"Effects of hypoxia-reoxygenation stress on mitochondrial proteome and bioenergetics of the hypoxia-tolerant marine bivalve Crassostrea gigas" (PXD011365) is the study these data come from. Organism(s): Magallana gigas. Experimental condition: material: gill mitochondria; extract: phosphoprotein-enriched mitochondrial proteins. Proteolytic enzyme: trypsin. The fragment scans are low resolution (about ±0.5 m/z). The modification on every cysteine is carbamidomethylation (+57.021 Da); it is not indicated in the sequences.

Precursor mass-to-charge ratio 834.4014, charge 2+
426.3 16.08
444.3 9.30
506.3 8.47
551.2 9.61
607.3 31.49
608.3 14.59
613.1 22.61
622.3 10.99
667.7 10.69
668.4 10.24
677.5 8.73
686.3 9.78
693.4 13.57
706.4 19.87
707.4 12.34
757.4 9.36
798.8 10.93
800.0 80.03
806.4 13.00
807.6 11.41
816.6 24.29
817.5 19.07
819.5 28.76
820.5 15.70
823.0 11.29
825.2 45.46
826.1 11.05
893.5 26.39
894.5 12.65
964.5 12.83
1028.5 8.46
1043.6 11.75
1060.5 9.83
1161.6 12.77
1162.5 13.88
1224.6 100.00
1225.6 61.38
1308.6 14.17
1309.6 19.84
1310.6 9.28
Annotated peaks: 551.2 y5+, 622.3 y6+, 693.4 y7+, 806.4 y8+, 893.5 y9+, 964.5 y10+, 1224.6 y12+, 613.1 y12++, 444.3 b3+, 426.3 b3-H2O+, 686.3 b5-H2O+, 757.4 b6-H2O+, 1028.5 b9-H2O+, 825.2 precursor-H2O++, 894.5 y9+ M+1, 1225.6 y12+ M+1
Proposed sequence: EWQPYASLAAAAMMK 99%
Formula: C75H114N18O21S2; Monoisotopic mass: 1666.7847 Da; Bonds covered: 7 of 14